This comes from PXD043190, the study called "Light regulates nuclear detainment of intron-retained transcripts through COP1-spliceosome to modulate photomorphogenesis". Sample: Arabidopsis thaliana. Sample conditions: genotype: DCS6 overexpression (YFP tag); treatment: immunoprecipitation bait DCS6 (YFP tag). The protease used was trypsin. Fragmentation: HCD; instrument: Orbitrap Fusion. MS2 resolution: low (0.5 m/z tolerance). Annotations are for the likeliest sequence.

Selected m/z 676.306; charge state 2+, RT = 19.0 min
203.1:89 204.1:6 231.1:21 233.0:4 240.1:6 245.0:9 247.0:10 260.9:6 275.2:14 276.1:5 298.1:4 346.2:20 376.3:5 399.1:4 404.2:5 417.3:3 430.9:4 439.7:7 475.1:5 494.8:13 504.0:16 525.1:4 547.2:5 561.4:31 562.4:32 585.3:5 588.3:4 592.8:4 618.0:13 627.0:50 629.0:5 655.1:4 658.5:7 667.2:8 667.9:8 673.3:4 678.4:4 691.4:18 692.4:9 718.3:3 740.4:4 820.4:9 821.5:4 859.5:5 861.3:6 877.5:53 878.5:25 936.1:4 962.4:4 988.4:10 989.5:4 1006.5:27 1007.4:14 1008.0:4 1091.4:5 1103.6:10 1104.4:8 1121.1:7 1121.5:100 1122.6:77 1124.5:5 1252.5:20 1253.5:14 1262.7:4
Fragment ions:
m/z 275.2: y2 +KK
m/z 404.2: y3 +E
m/z 562.4: y5 +GT
m/z 691.4: y6 +E
m/z 820.4: y7 +E
m/z 877.5: y8 +G
m/z 1006.5: y9 +E
m/z 504.0: y9²⁺
m/z 1121.5: y10 +D
m/z 561.4: y10²⁺
m/z 1252.5: y11 +M
m/z 627.0: y11²⁺
m/z 231.1: b2 +VM
m/z 346.2: b3 +D
m/z 475.1: b4 +E
m/z 673.3: y6-H2O
m/z 859.5: y8-H2O
m/z 988.4: y9-H2O
m/z 494.8: y9-H2O²⁺
m/z 203.1: a2
m/z 667.2: precursor-H2O²⁺
m/z 692.4: y6 M+1
m/z 821.5: y7 M+1
m/z 878.5: y8 M+1
m/z 1007.4: y9 M+1
m/z 1122.6: y10 M+1
m/z 1253.5: y11 M+1
Matches:
- VMDEGEEGTEKK, 0.99
PTMs: none
Theoretical neutral mass: 1350.5973 Da
Matched intensity: 78%
Bonds covered: 9 of 11
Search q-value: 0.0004
Measured neutral mass: 1350.597 Da
Residues the ladder does not order: G8-T9